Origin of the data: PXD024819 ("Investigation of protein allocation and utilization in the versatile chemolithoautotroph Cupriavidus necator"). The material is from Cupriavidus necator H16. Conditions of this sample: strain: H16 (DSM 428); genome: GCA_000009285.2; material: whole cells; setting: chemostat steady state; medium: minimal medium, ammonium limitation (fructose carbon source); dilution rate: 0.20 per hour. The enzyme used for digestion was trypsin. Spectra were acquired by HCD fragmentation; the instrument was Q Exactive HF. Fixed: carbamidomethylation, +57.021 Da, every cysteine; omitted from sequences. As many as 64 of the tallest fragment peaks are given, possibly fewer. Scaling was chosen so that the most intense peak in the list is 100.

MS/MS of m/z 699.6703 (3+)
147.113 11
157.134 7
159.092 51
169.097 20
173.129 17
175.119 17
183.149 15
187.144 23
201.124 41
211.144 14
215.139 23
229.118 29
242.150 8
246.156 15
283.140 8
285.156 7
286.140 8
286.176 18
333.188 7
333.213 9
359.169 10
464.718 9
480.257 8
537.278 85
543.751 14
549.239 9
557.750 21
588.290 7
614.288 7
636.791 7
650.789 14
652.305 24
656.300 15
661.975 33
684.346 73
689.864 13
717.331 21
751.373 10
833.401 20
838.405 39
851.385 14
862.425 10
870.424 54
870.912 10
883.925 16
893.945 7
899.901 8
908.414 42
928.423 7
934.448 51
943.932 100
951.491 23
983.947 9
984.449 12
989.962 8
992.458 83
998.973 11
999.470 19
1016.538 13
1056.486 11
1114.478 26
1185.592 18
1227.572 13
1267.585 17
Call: IPANYRDPNGEWFGFSAR
Probability: 99%
Calculated mass: 2095.9864 Da
Backbone bonds with an ion: 14 of 17
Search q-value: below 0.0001
Protein: ABC-type transporter, periplasmic component: FeTfamily (H16_A0759, Q0KDL4)
Position in protein: 112-129
Order not fixed by the main ion series: Y5-D7, P8-N9
Explained peaks: imm. W 159.092, internal-PA 169.097, y1 175.119, a2 183.149, b2 211.144, y2 246.156, internal-PAN 283.140, y3 333.188, y4 480.257, y5 537.278, internal-NYRD 549.239, b11^2+ 614.288, y17^3+ 661.975, y6 684.346, internal-PANYRD 717.331, y14^2+ 851.385, y7 870.424, y15-NH3^2+ 899.901, y15^2+ 908.414, y16^2+ 943.932, y17-NH3^2+ 983.947, y17-NH3^2+ M+1 984.449, y17^2+ 992.458, y8 999.470, y9 1056.486, b11 1227.572, y11 1267.585